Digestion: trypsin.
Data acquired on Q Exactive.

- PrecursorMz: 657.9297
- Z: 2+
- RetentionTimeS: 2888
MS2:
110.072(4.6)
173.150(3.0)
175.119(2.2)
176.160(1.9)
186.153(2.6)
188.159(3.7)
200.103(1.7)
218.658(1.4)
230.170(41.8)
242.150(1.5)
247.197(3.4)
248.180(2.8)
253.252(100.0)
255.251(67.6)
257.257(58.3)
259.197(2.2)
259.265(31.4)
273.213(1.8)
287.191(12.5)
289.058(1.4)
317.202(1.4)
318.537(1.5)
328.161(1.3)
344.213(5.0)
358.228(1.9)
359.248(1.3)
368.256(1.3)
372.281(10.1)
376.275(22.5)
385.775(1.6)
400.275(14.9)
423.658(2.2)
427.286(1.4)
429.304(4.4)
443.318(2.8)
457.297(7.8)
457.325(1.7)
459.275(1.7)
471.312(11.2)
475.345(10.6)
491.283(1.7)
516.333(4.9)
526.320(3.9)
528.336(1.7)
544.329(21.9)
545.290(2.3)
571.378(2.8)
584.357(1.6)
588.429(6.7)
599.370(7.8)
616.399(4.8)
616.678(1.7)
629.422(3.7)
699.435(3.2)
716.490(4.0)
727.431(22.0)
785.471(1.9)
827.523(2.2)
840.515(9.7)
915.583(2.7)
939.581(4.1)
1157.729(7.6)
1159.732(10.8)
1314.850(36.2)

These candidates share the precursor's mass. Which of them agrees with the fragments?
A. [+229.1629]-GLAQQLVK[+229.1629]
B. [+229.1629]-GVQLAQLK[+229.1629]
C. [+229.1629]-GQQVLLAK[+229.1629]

Answer: A
Compare the matched b and y ions: 12 for A, 3 for B and 3 for C.

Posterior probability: 0.99
Annotated peaks: 376.275 (y1) | 475.345 (y2) | 588.429 (y3) | 716.490 (y4) | 915.583 (y6) | 287.191 (b1) | 400.275 (b2) | 471.312 (b3) | 599.370 (b4) | 727.431 (b5) | 840.515 (b6) | 939.581 (b7) | 359.248 (y1-NH3) | 827.523 (y5-NH3) | 259.197 (a1) | 372.281 (a2) | 443.318 (a3) | 571.378 (a4) | 699.435 (a5) | 1314.850 (parent) | 328.161 (int. AQQ) | 230.170 (cleaved tag)